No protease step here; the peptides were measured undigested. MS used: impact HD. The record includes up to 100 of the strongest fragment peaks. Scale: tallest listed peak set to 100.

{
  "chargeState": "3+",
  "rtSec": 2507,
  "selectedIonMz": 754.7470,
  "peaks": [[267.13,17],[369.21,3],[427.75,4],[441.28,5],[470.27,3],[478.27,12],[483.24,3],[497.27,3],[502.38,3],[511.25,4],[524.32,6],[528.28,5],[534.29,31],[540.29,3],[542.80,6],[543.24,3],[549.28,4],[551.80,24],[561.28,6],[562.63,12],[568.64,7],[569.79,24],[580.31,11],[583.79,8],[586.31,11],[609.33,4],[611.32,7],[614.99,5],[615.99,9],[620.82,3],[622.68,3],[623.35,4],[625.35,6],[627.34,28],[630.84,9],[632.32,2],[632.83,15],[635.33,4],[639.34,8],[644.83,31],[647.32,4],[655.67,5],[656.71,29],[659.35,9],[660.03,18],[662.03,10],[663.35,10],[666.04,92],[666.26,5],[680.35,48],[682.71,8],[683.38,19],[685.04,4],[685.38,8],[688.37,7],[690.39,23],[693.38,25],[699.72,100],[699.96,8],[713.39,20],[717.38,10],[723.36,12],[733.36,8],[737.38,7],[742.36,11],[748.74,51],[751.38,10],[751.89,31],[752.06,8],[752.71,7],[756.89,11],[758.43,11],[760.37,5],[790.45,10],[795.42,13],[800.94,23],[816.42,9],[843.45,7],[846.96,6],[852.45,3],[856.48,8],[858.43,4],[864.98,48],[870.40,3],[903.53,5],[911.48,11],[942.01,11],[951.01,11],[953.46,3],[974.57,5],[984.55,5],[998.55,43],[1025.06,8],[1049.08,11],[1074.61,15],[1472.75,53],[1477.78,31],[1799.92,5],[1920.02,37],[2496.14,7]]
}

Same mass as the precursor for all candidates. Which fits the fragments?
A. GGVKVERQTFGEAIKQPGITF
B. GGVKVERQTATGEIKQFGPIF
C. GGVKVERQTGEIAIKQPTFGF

A; GGVKVERQTFGEAIKQPGITF. For the b and y ions, the match counts are 21 for A, 9 for B and 9 for C.

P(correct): 99%
Peak assignments: 267.13 y2, 534.29 y5, 790.45 y7, 903.53 y8, 974.57 y9, 846.96 y15^2, 911.48 y16^2, 1025.06 y18^2, 1074.61 y19^2, 441.28 b5, 427.75 b8^2, 478.27 b9^2, 551.80 b10^2, 580.31 b11^2, 644.83 b12^2, 680.35 b13^2, 800.94 b15^2, 864.98 b16^2, 942.01 b18^2, 998.55 b19^2, 1049.08 b20^2, 542.80 b10-H2O^2, 748.74 parent-H2O^3, 369.21 PGIT internal